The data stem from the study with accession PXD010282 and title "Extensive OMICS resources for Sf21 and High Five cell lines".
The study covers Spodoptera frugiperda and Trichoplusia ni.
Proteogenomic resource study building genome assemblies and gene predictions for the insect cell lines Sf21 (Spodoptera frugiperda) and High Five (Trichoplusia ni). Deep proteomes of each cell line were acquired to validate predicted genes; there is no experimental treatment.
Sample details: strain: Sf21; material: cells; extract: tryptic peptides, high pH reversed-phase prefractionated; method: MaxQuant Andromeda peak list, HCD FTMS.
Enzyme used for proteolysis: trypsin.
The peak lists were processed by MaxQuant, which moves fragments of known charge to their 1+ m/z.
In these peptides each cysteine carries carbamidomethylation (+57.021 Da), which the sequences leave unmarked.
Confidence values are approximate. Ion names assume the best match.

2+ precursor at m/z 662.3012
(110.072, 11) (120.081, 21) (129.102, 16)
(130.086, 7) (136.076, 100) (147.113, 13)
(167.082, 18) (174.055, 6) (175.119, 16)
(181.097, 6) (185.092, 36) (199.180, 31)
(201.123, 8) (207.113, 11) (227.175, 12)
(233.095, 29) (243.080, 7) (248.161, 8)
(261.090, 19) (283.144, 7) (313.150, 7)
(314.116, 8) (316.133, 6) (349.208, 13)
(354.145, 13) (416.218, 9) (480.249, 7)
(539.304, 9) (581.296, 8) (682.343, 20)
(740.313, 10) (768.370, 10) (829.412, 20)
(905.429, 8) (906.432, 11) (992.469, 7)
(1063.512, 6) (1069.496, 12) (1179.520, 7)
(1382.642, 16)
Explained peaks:
147.113 y1+ +K
248.161 y2+ +T
349.208 y3+ +T
480.249 y4+ +M
581.296 y5+ +T
682.343 y6+ +T
829.412 y7+ +F
992.469 y8+ +Y
1063.512 y9+ +A
261.090 b2+ +EM
129.102 y1-H2O+
130.086 y1-NH3+
243.080 b2-H2O+
314.116 b3-H2O+
233.095 a2+
120.081 Imm-F
136.076 Imm-Y
Sequence: EMAYFTTMTTK (0.99)
Mods: none; Share of listed intensity explained: 53%; Backbone bonds with an ion: 9 of 10; Measured neutral mass: 1322.588 Da